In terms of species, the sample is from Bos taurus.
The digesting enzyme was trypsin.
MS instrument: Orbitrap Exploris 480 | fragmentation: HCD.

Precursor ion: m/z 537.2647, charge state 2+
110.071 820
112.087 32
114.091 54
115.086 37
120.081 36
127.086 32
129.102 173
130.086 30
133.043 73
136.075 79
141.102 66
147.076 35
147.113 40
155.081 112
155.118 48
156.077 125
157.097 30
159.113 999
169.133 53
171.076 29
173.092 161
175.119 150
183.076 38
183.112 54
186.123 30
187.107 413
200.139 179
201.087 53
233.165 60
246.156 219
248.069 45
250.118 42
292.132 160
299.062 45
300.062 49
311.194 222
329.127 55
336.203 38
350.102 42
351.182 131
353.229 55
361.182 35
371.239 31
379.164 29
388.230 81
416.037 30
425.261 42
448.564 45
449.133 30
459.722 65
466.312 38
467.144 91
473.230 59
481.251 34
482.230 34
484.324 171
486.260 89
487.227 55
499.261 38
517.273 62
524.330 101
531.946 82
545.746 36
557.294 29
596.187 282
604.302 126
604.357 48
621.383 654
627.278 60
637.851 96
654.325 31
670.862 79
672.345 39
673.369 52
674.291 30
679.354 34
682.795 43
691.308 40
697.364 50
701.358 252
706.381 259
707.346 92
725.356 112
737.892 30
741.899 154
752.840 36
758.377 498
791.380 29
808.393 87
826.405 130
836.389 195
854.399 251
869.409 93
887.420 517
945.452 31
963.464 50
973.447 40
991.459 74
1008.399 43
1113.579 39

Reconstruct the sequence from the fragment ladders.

Neutral precursor mass: 1072.515 Da, from m/z 537.2647 at charge 2+.

The y series is read from the C-terminus and starts from water plus a proton (19.018):
y1 175.119: +156.101 = R
y3 388.230: +213.111 = perhaps G + R, or N + V (order unknown)
y4 517.273: +129.043 = E
y5 604.302: +87.029 = S
y6 701.358: +97.056 = P
y7 758.377: +57.019 = G
y8 887.420: +129.043 = E
Beyond the last y ion, up to the whole peptide (MH+): 186.10 = perhaps S + V (order unknown)

Putting the steps together: [186.10]EGPSE[213.111]R. This is not a full sequence.

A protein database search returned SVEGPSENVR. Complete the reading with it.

186.10 Da is SV, whose residues add up to 186.100.
213.111 Da is NV, whose residues add up to 213.111.
Whole peptide: calculated 1072.515 Da, measured 1072.515.

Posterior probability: 0.99
Peak assignments: a2 = 159.113 | y8 = 887.420 | y7 = 758.377 | b2 = 187.107 | y6 = 701.358 | y1 = 175.119 | y6++ = 351.182 | y5 = 604.302 | y8-H2O = 869.409 | y3 = 388.230 | y4 = 517.273 | y4-H2O = 499.261 | immonium R-NH3 = 112.087